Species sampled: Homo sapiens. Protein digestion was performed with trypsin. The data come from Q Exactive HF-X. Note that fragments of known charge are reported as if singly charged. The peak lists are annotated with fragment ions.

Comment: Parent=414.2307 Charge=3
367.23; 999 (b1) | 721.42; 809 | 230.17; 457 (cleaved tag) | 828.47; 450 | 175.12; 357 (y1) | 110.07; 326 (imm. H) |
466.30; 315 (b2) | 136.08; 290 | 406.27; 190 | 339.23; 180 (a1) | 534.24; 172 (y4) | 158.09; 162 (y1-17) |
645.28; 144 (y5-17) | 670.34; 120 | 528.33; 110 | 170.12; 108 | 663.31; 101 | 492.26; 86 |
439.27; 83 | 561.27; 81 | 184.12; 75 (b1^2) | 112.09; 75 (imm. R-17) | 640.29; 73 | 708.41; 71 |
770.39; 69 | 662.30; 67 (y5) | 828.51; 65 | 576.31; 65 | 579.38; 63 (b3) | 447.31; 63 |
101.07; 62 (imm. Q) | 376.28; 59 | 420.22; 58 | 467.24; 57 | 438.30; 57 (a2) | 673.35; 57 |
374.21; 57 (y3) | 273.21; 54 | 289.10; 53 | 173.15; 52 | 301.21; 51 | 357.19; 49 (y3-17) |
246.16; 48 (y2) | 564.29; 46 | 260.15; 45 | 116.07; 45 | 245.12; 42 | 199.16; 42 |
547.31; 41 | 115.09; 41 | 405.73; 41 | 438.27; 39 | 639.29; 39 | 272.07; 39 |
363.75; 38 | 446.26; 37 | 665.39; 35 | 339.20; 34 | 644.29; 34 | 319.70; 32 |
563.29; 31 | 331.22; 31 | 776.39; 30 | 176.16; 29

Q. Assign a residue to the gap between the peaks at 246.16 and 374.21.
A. Observed difference: 128.05. Matching residue: glutamine (Q). Residue mass: 128.06.

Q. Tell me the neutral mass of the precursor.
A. Evaluating 3 × (m/z − 1.00728) gives 1239.670 Da.

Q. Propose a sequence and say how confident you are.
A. (+229.16)-HVLQC(+57.02)QAR
P(correct): 99%

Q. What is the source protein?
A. Intercellular adhesion molecule 3 (ICAM3, P32942), residues 419 to 426.